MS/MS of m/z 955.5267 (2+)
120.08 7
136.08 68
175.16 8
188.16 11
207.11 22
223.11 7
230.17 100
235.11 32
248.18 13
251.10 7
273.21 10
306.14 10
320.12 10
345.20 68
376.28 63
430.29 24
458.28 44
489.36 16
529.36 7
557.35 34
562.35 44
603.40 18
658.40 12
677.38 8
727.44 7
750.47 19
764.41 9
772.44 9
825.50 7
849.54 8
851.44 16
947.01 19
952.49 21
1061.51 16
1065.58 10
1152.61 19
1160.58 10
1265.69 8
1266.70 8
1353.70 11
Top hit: (+229.16)-DIVTNC(+57.02)EVFNLK(+229.16)
P(correct): 99%
PTMs: a TMT 6/10/11-plex tag on the N-terminus, carbamidomethylation on C6 and a TMT 6/10/11-plex tag on K12; Molecular formula: C79[13C]8H142N18[15N]2O25S; Matched intensity: 58%; Bonds covered: 10 of 11; Neutral mass: 1909.039 Da
Peaks accounted for:
y1	376.28
y2	489.36
y3	603.40
y4	750.47
y5	849.54
y9	1353.70
b1	345.20
b2	458.28
b3	557.35
b4	658.40
b5	772.44
b7	1061.51
b8	1160.58
a2	430.29
a3	529.36
prec-NH3 2+	947.01
immonium F	120.08
whole tag	230.17

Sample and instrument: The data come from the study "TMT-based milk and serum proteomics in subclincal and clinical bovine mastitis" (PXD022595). Sample origin: Bos taurus. Sample details: material: serum. Protease: trypsin. The measurements were made on Q Exactive.